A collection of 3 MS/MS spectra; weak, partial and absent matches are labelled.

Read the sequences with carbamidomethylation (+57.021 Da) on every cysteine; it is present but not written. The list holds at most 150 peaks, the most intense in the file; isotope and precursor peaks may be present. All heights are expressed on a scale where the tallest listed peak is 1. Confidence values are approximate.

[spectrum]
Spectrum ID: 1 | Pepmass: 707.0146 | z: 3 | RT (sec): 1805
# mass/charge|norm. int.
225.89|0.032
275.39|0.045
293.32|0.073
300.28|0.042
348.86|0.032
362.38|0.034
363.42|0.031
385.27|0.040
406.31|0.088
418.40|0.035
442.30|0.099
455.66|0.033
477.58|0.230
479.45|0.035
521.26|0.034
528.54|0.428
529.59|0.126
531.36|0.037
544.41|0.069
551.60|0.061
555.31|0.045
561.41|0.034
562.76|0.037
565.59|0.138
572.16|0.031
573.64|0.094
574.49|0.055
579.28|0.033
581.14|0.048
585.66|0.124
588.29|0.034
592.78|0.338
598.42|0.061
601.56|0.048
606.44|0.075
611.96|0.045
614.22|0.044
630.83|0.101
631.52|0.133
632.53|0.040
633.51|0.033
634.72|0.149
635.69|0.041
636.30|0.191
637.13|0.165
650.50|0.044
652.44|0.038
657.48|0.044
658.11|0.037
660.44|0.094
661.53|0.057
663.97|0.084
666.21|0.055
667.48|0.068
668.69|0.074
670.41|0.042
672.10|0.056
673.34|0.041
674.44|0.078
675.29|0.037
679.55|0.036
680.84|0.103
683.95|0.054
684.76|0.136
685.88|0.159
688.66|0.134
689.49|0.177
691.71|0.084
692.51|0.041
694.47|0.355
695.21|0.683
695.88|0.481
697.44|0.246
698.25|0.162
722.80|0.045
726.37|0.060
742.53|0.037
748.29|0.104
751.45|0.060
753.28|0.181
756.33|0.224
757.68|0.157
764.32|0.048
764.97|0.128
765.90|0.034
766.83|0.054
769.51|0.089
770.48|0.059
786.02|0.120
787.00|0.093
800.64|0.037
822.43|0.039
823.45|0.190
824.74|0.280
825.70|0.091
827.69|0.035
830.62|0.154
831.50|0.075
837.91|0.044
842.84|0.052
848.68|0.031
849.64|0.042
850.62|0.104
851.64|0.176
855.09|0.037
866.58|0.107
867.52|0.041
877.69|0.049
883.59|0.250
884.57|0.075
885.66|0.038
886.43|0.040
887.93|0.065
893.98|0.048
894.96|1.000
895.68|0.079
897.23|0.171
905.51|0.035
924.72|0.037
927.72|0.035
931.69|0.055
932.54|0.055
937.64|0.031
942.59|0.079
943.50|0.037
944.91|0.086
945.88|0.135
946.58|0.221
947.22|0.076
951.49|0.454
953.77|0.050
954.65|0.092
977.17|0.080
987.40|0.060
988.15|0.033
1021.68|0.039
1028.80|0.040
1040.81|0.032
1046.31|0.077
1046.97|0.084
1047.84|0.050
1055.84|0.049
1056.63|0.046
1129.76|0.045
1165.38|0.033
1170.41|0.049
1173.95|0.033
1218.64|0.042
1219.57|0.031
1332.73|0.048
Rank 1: no peptide assigned
Measured neutral mass: 2118.022 Da

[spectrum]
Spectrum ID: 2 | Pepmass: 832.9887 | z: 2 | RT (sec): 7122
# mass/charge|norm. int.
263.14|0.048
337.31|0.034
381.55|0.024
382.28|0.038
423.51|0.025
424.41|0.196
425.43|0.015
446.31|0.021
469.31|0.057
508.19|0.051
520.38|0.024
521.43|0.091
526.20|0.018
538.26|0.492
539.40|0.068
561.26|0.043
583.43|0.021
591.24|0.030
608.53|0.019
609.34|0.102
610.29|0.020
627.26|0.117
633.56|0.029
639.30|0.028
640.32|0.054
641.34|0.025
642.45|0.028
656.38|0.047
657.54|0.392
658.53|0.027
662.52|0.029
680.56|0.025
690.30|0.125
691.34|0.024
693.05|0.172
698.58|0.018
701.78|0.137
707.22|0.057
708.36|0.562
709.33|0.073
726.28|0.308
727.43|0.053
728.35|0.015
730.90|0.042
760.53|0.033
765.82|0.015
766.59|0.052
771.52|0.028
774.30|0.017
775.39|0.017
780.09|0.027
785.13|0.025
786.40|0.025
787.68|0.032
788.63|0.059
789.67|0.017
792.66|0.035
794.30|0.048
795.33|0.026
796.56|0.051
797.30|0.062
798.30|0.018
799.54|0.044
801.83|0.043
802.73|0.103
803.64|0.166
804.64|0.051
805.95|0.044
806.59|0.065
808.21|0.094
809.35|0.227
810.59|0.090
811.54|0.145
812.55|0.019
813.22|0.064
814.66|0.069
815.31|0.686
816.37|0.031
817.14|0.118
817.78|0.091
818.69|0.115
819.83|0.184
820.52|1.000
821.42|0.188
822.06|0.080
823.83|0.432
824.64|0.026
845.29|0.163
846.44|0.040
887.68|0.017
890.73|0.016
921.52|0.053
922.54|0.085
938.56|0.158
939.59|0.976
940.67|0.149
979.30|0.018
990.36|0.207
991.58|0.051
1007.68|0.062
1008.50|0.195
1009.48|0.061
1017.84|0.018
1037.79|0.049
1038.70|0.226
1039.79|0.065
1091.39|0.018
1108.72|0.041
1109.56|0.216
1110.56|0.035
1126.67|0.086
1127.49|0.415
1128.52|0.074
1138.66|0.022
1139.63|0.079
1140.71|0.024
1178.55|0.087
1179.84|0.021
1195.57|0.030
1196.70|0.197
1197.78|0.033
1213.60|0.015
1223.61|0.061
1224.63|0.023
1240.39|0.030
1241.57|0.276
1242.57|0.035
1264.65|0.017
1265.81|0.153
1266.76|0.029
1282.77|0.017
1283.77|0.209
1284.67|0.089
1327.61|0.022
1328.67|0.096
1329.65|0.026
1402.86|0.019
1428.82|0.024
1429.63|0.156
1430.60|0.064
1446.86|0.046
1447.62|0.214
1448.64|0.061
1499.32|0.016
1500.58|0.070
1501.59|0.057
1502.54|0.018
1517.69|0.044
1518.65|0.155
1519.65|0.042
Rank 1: no reliable match
Measured neutral mass: 1663.963 Da

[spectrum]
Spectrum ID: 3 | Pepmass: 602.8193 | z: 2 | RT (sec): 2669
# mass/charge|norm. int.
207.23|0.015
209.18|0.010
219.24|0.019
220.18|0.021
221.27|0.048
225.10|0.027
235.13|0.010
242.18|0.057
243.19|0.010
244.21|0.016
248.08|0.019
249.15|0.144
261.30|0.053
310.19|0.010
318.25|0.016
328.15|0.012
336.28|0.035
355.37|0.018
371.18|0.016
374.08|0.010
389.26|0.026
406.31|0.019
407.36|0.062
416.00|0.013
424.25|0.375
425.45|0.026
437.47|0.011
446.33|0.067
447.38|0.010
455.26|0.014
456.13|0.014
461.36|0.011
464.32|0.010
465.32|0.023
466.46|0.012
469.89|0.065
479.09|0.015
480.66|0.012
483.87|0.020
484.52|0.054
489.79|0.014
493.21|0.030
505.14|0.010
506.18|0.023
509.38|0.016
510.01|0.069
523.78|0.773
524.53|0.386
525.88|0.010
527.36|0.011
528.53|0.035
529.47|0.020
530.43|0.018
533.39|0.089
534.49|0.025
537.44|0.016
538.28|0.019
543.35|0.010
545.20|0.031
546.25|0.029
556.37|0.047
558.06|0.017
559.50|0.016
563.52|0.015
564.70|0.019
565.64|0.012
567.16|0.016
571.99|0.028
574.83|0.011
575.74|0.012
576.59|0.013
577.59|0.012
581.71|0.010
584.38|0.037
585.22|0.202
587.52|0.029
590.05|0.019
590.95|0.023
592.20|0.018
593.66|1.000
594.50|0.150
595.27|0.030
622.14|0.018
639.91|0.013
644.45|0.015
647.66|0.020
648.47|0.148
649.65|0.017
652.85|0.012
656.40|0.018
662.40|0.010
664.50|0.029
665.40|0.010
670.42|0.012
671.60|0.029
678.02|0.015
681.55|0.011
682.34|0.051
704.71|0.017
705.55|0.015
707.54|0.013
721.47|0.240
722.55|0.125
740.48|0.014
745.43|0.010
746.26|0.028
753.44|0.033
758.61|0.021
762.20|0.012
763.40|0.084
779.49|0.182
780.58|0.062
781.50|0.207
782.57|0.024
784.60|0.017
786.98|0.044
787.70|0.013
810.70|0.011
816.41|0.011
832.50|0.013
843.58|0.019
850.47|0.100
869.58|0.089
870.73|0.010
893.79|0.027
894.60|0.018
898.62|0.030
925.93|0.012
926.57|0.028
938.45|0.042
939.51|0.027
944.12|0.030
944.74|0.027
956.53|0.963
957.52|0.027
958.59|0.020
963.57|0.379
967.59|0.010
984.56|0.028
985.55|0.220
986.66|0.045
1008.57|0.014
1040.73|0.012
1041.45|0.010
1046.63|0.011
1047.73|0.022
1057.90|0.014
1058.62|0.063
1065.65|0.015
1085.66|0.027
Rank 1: not identified
Measured neutral mass: 1203.624 Da

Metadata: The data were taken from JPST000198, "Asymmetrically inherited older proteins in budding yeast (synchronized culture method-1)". Organism(s): Saccharomyces cerevisiae. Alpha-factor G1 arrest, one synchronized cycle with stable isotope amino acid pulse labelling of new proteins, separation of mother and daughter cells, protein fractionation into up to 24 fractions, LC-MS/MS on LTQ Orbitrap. The protease used was trypsin. Instrument for these spectra: LTQ Orbitrap. Low-resolution MS/MS; allow 0.5 m/z on fragment masses.